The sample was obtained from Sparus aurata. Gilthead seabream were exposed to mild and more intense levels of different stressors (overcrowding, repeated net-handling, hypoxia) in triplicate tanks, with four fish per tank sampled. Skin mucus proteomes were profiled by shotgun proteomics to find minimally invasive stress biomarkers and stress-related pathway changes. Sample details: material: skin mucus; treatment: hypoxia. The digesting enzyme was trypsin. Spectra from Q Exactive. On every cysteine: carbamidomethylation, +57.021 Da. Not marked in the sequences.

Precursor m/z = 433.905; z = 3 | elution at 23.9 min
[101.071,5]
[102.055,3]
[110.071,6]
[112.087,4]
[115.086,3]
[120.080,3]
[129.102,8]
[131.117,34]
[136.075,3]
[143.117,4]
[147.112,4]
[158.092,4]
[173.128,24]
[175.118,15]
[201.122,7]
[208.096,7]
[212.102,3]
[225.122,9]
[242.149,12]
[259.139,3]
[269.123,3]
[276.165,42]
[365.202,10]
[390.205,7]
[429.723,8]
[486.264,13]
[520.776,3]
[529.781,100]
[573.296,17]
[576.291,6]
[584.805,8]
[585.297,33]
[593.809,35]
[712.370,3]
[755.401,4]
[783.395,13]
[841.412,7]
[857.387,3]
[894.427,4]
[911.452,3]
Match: LQSIERPAETR
Match probability: 99%
Mods: none
Formula: C54H94N18O19
Calculated mass: 1298.6943 Da
Explained intensity: 76%
Cleavages seen: 8 of 10
Residues whose order the peaks leave open: P7-E9
Peaks accounted for: y1 = 175.118 | y2 = 276.165 | y5 = 573.296 | y6^2 = 365.202 | y7^2 = 429.723 | y8^2 = 486.264 | y9^2 = 529.781 | y10^2 = 593.809 | b2 = 242.149 | y1-NH3 = 158.092 | y2-NH3 = 259.139 | y6-NH3 = 712.370 | y7-NH3 = 841.412 | y9-H2O^2 = 520.776 | y10-H2O^2 = 584.805 | y10-NH3^2 = 585.297 | b2-NH3 = 225.122 | internal SI-CO = 173.128 | internal SI = 201.122 | Q immonium = 101.071 | E immonium = 102.055 | R-NH3 immonium = 112.087